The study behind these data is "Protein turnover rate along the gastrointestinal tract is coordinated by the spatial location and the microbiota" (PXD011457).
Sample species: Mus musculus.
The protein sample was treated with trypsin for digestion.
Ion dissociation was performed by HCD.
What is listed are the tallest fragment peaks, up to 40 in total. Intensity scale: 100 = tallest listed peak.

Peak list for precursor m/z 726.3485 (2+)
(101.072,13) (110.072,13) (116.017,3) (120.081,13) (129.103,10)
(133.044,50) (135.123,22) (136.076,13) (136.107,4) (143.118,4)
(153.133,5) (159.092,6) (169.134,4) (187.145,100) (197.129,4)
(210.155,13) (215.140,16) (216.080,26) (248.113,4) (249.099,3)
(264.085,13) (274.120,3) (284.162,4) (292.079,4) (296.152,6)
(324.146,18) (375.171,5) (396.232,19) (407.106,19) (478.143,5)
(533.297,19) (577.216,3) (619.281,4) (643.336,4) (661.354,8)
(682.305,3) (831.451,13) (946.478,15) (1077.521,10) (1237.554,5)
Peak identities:
| m/z | ion |
|---|---|
| 153.133 | y1 |
| 210.155 | y2 |
| 396.232 | y3 |
| 533.297 | y4 |
| 661.354 | y5 |
| 831.451 | y7 |
| 946.478 | y8 |
| 1077.521 | y9 |
| 1237.554 | y10 |
| 619.281 | y10²⁺ |
| 215.140 | b2 |
| 375.171 | b3 |
| 135.123 | y1-H2O |
| 136.107 | y1-NH3 |
| 197.129 | b2-H2O |
| 187.145 | a2 |
| 264.085 | internal-C(cam)M-CO |
| 274.120 | internal-LC(cam) |
| 292.079 | internal-C(cam)M |
| 296.152 | internal-HW-CO |
| 324.146 | internal-HW |
| 407.106 | internal-C(cam)MD |
| 478.143 | internal-C(cam)MDA |
| 101.072 | Q immonium |
| 110.072 | H immonium |
| 133.044 | C(cam) immonium |
| 159.092 | W immonium |
Candidates, best first:
1. TLC(cam)MDAVQHWGK(+6) - almost certain
Modified residues: carbamidomethylation on C3 and a heavy SILAC label on K12 | Chemical formula: C56[13C]6H96N18O18S2 | Calculated monoisotopic mass: 1450.6793 Da | Error: +2.2 ppm | Matched intensity: 81% | Cleavages seen: 9 of 11 | Protein: Sucrase-isomaltase, intestinal (Mgam, A0A571BF69) | Residues: 541-552 | Stretches of unproven order: T1-L2, A6-V7